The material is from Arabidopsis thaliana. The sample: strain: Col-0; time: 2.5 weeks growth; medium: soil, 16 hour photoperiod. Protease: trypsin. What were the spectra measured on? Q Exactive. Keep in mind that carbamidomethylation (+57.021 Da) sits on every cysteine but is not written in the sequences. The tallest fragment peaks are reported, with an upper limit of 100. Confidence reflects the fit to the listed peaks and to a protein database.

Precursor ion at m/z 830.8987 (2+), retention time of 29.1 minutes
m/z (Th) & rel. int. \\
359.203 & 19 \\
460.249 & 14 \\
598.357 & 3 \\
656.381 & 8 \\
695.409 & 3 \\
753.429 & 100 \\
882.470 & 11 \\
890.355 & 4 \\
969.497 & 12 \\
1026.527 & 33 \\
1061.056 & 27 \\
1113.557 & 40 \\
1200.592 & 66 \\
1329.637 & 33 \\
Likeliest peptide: SLMESSGSEPPVTPSR (confidence 99%)
Molecular formula: C68H113N19O27S
Calculated mass: 1659.7774 Da
Explained intensity: 91%
Bond coverage: 10 of 15
Protein's organism: Arabidopsis thaliana
Order taken from the database: S1-M3, P11-V12, P14-R16
Assigned peaks: y(7) 753.429 | y(12) 1200.592 | y(11) 1113.557 | y(10) 1026.527 | y(13) 1329.637 | y(3) 359.203 | y(4) 460.249 | y(9) 969.497 | y(8) 882.470 | y(6) 656.381 | b(9)-H2O 890.355